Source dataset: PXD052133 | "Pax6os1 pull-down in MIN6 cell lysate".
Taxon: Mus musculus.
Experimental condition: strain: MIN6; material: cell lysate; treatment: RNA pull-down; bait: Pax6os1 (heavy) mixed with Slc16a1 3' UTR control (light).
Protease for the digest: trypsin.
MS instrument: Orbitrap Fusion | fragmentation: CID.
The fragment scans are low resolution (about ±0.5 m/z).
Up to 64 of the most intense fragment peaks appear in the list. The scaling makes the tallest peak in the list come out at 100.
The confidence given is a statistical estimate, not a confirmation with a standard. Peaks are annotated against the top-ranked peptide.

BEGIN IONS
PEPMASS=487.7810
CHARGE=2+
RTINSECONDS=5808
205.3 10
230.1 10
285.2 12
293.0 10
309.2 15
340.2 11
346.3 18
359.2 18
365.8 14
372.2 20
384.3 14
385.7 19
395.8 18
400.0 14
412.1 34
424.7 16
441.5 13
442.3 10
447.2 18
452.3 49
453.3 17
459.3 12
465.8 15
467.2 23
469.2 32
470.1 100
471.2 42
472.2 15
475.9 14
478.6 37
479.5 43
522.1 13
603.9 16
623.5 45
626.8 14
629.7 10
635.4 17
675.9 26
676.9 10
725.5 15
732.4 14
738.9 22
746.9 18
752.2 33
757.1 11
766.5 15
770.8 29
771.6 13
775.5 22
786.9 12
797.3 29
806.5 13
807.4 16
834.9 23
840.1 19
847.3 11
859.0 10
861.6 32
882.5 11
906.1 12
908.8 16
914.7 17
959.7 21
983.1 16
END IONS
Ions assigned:
y6 623.5
parent-H2O^2+ 478.6
y7^2+ 385.7
b6 635.4
b7-NH3 732.4
b5 522.1
y3 340.2
b2 205.3
Peptide matches:
1. FGFGLLNAK(+8.01): about even